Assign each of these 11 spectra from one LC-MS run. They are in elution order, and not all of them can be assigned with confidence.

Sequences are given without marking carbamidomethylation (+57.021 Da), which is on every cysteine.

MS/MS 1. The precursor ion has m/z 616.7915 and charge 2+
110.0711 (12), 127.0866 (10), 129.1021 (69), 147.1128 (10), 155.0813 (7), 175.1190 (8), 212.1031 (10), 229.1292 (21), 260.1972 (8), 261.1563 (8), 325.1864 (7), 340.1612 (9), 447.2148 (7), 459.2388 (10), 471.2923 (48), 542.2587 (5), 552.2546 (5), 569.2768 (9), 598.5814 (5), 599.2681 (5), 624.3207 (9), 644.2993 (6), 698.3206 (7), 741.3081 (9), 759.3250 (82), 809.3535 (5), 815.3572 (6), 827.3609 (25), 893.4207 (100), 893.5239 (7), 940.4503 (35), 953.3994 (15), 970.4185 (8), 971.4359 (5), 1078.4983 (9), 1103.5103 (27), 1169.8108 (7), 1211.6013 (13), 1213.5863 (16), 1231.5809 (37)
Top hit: GPGQPGDQHSPR
How sure: more likely than not
Measured neutral mass: 1231.568 Da
Explained peaks:
y(1)	175.12
y(5)	624.32
y(8)	893.42
y(8)(2+)	447.21
y(10)	1078.50
b(2)	155.08
b(3)	212.10
b(4)	340.16
a(2)	127.09
imm. H	110.07
Likely interfering peptide: KYIEEGNHGGK (2+), giving y(1) 147.11, y(3) 261.16, y(6) 569.28, y(7) 698.32, y(8) 827.36, y(9) 940.45, y(10) 1103.51

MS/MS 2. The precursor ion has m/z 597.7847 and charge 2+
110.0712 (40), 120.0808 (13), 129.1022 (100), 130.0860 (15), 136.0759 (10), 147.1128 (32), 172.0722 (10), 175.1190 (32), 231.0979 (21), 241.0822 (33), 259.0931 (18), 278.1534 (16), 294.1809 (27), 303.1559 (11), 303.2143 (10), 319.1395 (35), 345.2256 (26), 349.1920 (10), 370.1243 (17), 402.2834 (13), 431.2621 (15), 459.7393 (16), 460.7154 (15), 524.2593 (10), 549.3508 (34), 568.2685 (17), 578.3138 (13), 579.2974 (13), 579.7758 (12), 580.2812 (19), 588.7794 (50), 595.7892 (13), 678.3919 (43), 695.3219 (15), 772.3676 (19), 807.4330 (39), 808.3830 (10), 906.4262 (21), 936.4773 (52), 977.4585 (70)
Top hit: EEEEEFVRK
How sure: almost certain
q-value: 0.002 | Measured neutral mass: 1193.555 Da
Explained peaks:
y(1)	147.11
y(2)	303.21
y(3)	402.28
y(4)	549.35
y(5)	678.39
y(6)	807.43
y(7)	936.48
b(2)	259.09
y(1)-H2O	129.10
y(1)-NH3	130.09
y(7)-H2O(2+)	459.74
y(8)-H2O(2+)	524.26
b(2)-H2O	241.08
b(3)-H2O	370.12
a(2)	231.10
parent-H2O(2+)	588.78
imm. F	120.08

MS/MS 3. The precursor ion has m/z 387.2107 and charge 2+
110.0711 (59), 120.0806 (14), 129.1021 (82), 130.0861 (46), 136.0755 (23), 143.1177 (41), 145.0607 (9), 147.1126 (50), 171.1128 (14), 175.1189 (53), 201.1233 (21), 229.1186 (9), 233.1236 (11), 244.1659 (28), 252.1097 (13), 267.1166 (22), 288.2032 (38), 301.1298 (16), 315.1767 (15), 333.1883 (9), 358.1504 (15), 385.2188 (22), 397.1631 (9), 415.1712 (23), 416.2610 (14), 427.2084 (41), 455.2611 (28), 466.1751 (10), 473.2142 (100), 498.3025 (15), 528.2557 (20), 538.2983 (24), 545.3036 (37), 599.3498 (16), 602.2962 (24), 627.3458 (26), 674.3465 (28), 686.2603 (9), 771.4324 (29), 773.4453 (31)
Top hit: VEELAGR
How sure: more likely than not
Measured neutral mass: 772.407 Da
Explained peaks:
y(1)	175.12
y(4)	416.26
y(5)	545.30
y(6)	674.35
b(2)	229.12
a(2)	201.12

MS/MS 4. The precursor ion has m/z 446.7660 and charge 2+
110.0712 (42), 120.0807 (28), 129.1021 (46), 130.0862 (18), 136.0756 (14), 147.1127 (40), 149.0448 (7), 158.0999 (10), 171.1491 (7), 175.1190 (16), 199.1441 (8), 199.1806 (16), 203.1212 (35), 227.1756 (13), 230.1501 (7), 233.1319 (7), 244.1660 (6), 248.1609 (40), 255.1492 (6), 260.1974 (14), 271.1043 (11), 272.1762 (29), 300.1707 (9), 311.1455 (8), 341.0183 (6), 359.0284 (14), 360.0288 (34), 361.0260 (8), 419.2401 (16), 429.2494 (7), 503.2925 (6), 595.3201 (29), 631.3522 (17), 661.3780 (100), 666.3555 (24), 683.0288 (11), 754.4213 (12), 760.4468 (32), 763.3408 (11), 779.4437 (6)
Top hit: no peptide assigned
Measured neutral mass: 891.517 Da

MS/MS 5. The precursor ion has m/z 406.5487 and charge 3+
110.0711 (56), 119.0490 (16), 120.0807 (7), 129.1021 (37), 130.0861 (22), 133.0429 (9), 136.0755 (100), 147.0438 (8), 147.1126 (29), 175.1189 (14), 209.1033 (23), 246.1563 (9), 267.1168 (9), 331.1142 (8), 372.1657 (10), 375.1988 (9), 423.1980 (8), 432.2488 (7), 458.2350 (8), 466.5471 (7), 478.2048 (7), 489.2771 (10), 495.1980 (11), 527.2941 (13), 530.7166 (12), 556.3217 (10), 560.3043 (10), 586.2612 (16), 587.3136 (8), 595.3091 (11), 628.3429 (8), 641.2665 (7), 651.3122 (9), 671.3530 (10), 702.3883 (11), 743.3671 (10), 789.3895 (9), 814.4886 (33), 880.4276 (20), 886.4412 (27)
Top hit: no confident match
Measured neutral mass: 1216.624 Da

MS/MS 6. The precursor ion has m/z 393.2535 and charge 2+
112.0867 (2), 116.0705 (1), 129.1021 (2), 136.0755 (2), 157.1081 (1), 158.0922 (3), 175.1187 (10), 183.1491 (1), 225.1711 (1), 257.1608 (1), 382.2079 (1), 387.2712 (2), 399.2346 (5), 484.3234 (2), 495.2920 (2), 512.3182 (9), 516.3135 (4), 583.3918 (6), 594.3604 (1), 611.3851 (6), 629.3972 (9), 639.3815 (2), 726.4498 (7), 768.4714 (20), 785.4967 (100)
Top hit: not identified
Measured neutral mass: 784.492 Da

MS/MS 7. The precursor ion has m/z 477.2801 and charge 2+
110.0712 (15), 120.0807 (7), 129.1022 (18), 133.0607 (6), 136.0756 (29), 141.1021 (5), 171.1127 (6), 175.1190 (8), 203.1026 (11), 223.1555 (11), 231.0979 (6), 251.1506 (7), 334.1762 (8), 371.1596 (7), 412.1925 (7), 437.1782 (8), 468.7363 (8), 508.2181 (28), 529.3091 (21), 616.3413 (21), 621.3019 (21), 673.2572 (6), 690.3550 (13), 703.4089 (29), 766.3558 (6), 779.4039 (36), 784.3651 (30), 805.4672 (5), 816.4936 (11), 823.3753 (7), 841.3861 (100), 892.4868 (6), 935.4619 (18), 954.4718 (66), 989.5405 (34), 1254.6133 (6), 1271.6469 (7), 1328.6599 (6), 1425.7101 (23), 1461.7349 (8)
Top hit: HIISTNLR
How sure: about even
Measured neutral mass: 952.546 Da
Explained peaks:
y(1)	175.12
y(6)	703.41
y(7)	816.49
b(2)	251.15
a(2)	223.16
imm. H	110.07

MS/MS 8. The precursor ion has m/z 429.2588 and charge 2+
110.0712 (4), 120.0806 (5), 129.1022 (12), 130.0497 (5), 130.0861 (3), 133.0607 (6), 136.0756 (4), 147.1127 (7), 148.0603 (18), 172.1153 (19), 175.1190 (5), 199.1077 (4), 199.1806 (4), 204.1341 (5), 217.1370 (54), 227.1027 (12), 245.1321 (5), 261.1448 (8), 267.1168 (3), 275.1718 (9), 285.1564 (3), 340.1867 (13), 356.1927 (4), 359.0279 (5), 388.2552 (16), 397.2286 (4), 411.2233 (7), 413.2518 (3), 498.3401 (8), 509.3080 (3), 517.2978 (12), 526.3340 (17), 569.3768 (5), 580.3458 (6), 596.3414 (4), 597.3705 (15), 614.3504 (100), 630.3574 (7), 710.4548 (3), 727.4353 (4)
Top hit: no reliable match
Measured neutral mass: 856.503 Da

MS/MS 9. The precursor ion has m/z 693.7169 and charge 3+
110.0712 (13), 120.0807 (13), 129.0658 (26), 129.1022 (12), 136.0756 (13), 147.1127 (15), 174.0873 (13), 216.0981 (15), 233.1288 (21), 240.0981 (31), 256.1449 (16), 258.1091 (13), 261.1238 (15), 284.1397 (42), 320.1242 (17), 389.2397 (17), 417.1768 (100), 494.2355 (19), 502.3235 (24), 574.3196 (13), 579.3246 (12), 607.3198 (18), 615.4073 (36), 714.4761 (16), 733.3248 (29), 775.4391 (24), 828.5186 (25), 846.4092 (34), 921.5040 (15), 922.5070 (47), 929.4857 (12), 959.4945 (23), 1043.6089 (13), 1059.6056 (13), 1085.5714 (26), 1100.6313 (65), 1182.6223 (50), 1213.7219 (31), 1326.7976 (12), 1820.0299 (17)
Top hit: unknown
Measured neutral mass: 2078.129 Da

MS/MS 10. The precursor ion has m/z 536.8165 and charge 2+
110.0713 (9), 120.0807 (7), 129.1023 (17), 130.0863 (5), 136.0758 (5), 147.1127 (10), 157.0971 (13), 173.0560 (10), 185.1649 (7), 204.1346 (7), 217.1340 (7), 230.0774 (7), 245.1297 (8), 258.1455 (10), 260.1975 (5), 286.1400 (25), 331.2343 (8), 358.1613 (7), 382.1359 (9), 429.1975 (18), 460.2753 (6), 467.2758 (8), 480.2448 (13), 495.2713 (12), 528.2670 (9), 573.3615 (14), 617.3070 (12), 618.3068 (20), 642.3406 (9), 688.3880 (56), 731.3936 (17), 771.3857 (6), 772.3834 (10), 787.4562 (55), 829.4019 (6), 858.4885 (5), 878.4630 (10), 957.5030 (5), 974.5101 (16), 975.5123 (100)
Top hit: no confident match
Measured neutral mass: 1071.618 Da

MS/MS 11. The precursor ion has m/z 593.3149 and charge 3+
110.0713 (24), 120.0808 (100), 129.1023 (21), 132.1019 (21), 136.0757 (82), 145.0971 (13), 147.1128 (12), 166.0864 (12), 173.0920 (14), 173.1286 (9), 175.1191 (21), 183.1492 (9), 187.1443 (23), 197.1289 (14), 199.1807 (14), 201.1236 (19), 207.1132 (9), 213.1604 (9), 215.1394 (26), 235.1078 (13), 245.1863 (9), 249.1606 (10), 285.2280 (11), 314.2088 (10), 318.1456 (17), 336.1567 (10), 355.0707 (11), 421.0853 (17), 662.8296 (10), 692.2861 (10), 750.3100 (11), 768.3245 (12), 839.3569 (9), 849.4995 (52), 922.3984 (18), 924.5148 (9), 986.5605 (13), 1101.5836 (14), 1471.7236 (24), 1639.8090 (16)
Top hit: LTTDFVDHPLFAVFR
How sure: highly likely
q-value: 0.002 | Measured neutral mass: 1776.923 Da
Explained peaks:
y(1)	175.12
y(7)	849.50
y(8)	986.56
y(9)	1101.58
b(2)	215.14
b(2)-H2O	197.13
a(2)	187.14
imm. H	110.07
imm. F	120.08

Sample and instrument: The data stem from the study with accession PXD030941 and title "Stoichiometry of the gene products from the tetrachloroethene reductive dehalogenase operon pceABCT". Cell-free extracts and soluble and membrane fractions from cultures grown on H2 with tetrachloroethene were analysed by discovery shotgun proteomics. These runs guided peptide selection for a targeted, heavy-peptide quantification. The proteins had been digested by trypsin. Data acquired on Orbitrap Exploris 480.